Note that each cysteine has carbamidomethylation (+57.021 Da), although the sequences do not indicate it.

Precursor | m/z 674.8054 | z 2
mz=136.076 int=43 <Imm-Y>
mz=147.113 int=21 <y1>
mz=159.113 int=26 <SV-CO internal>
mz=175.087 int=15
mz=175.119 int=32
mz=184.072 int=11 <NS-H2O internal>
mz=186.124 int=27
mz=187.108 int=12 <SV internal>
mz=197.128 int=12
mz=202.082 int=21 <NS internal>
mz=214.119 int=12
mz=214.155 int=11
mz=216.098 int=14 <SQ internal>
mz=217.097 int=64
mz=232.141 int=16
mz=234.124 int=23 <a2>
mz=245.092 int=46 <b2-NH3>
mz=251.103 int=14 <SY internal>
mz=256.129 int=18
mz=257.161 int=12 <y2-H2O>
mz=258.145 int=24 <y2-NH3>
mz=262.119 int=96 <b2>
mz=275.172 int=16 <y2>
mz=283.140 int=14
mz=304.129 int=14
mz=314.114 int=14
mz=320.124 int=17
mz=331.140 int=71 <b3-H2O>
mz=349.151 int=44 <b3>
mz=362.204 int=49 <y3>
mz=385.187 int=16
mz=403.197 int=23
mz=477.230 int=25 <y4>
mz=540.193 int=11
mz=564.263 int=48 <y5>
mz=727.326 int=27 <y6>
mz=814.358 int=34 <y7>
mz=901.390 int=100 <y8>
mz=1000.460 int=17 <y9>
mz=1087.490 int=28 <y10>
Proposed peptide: FNSVSSYSDSQK [99%]
Precursor error: +1.5 ppm
Intensity explained: 72%
Bonds covered: 10 of 11
Protein: Nitric oxide synthase 1 (NOS1, P29475)
Residues: 850-861
Species: Homo sapiens
Observed mass: 1347.596 Da
Residues whose order the peaks leave open: F1-N2

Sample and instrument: Sample: Homo sapiens. The protease used was trypsin. Which fragmentation method? HCD.